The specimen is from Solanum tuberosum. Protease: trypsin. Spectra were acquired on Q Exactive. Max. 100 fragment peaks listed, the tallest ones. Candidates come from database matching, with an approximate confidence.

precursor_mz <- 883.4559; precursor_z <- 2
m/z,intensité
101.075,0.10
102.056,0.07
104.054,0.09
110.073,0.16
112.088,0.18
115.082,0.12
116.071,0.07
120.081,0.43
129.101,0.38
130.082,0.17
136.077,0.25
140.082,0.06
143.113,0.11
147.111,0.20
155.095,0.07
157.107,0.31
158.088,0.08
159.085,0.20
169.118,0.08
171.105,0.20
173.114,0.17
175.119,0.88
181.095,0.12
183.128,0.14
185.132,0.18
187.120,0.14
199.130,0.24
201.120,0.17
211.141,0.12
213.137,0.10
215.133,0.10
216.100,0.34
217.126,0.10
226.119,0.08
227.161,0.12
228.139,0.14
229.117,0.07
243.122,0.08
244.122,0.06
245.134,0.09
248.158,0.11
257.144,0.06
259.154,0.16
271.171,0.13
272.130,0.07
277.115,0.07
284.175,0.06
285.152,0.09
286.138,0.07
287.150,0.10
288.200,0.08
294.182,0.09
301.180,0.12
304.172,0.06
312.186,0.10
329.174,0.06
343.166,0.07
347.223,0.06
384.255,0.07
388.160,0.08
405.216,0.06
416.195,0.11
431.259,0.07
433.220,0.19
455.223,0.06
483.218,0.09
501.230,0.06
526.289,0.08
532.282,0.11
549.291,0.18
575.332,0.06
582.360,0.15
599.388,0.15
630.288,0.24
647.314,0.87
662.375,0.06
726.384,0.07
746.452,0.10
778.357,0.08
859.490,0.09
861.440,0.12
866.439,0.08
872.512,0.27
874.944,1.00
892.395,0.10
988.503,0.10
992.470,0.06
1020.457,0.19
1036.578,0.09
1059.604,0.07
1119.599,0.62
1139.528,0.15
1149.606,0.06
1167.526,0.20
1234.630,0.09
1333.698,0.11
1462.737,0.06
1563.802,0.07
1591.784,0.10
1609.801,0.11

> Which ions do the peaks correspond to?
102.06: imm. E
104.05: imm. M
112.09: imm. R-NH3
120.08: imm. F
157.11: y1-H2O
175.12: y1
229.12: int EV
287.15: b2-NH3
288.20: y2
304.17: b2
384.26: y3-NH3
416.20: b3-NH3
433.22: b3
532.28: b4
582.36: y5-NH3
599.39: y5
630.29: b5-NH3
647.31: b5
746.45: y6
778.36: b6
874.94: precursor-NH3++
892.40: b7
1020.46: b8
1119.60: y9
1139.53: a9
1167.53: b9
1234.63: y10
1333.70: y11
1462.74: y12
1563.80: a13
1591.78: b13
1609.80: y13

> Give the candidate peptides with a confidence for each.
#1 RFEVDMNQFPTLLR	0.99

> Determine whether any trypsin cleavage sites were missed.
1 found, after R1.

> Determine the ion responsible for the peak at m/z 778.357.
Peak m/z 778.357 -> b6: the first 6 residues (RFEVDM), charge 1+.

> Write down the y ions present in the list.
y1, y2, y5, y6, y9, y10, y11, y12 and y13.

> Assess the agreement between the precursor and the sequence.
-0.5 ppm, based on a calculated m/z of 883.4563.